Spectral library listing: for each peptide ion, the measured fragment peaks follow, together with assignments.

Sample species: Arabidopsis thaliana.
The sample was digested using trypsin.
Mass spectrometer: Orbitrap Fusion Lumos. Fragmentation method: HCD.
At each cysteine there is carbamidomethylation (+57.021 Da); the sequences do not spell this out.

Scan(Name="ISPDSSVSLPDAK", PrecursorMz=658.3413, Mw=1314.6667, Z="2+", mzs=[120.081, 127.087, 129.102, 130.087, 136.076, 147.113, 155.082, 157.097, 157.134, 171.149, 173.129, 175.119, 178.355, 183.150, 185.092, 185.129, 189.087, 200.140, 201.124, 213.088, 216.099, 217.083, 218.150, 229.119, 232.141, 254.151, 256.131, 258.145, 266.151, 282.109, 284.125, 299.136, 300.120, 333.177, 351.131, 358.161, 363.204, 369.142, 374.216, 387.152, 412.220, 415.179, 430.231, 440.215, 456.175, 458.226, 468.211, 486.222, 513.225, 519.294, 521.733, 531.297, 533.236, 537.232, 540.274, 543.315, 549.279, 555.245, 558.285, 573.254, 592.284, 601.801, 615.390, 630.348, 640.331, 649.359, 650.324, 661.322, 668.326, 673.294, 686.339, 690.318, 703.342, 721.340, 722.333, 729.415, 746.418, 774.411, 774.872, 816.449, 817.436, 818.377, 839.395, 851.088, 851.415, 857.494, 858.495, 859.914, 860.414, 898.420, 900.531, 903.481, 945.405, 965.437, 1000.490, 1018.507, 1042.457, 1115.559, 1132.529, 1202.594], intensities=[6, 5, 17, 6, 10, 14, 7, 6, 6, 4, 29, 10, 6, 4, 23, 6, 4, 5, 32, 54, 4, 5, 44, 7, 4, 4, 5, 4, 4, 7, 10, 4, 32, 5, 6, 4, 8, 15, 8, 13, 10, 4, 87, 5, 4, 7, 12, 8, 4, 5, 22, 3, 3, 4, 4, 13, 21, 7, 100, 7, 4, 13, 7, 58, 4, 6, 5, 7, 9, 3, 7, 8, 5, 5, 4, 25, 5, 6, 5, 24, 11, 12, 4, 4, 4, 3, 4, 6, 9, 8, 8, 58, 9, 6, 4, 48, 21, 33, 6, 7], ion=["", "", "y1-H2O", "y1-NH3", "", "y1", "", "internal SP-CO", "", "", "a2", "", "", "", "internal SP", "", "", "y2-H2O", "b2", "internal PD", "", "", "y2", "", "", "", "", "", "", "internal SPD-H2O", "internal PDA", "", "internal SPD", "y3", "", "", "", "", "", "internal SPDS", "y4-H2O", "", "y4", "", "", "", "", "internal PDSSV", "", "", "", "", "", "", "", "y5", "y11-H2O^2", "", "y11^2", "internal PDSSVS", "", "y12^2", "", "y6", "", "", "", "", "b7-H2O", "", "b7", "", "", "", "", "y7", "", "", "", "y8", "", "", "", "", "", "", "", "", "", "", "", "y9", "", "", "y10-H2O", "y10", "", "y11", "", "y12"])
Estimated confidence: very high

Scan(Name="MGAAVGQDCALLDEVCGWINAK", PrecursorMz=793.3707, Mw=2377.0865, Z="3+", mzs=[159.091, 169.133, 171.112, 173.128, 175.119, 178.338, 178.357, 183.112, 183.148, 187.071, 197.128, 201.123, 207.076, 211.143, 212.103, 213.086, 215.138, 217.081, 217.134, 218.149, 226.118, 227.102, 228.134, 229.118, 242.149, 243.133, 245.076, 254.149, 258.108, 259.104, 260.106, 263.138, 278.114, 298.139, 299.172, 303.177, 315.166, 329.180, 331.142, 332.192, 357.178, 358.163, 359.172, 369.185, 386.213, 404.139, 428.213, 430.213, 445.276, 499.292, 517.307, 527.283, 588.343, 631.360, 651.426, 685.379, 688.374, 701.425, 730.333, 766.453, 830.472, 837.492, 848.409, 855.475, 888.230, 888.480, 888.733, 905.980, 936.556, 939.475, 947.473, 954.492, 959.513, 961.389, 968.564, 969.554, 970.994, 1058.580, 1059.583, 1068.547, 1069.573, 1073.578, 1074.472, 1076.521, 1101.565, 1105.567, 1140.613, 1157.646, 1191.550, 1200.556, 1228.675, 1229.685, 1241.656, 1261.711, 1304.634, 1305.648, 1315.683, 1378.715, 1415.757, 1619.889], intensities=[53, 13, 27, 15, 40, 18, 43, 16, 13, 22, 26, 28, 17, 12, 13, 20, 87, 17, 14, 17, 14, 16, 21, 29, 14, 22, 27, 12, 32, 17, 30, 18, 18, 13, 13, 13, 14, 15, 16, 56, 20, 15, 14, 14, 62, 27, 16, 16, 35, 27, 21, 13, 24, 15, 15, 22, 45, 24, 14, 14, 24, 38, 79, 20, 22, 21, 28, 13, 19, 12, 22, 13, 74, 27, 16, 13, 13, 98, 100, 16, 13, 13, 23, 12, 13, 17, 24, 41, 36, 13, 22, 38, 25, 19, 14, 14, 13, 16, 17, 12], ion=["imm(W)", "", "", "", "", "", "", "", "", "", "", "y2-NH3", "", "", "", "", "", "", "", "y2", "", "", "internal AVG", "", "internal AAV", "", "", "", "", "", "b3", "", "", "", "internal INA", "", "y3-NH3", "", "b4", "y3", "", "internal LDE", "", "", "", "internal CGW", "", "b5", "y4", "", "", "", "", "y5", "", "", "y6", "", "", "", "", "", "y7", "", "", "", "", "", "", "", "y8", "", "", "b10", "", "", "", "", "", "", "", "", "b11", "y9", "", "", "", "", "y10", "", "", "", "", "", "y11", "y11 isotope", "", "", "", ""])
Estimated confidence: very high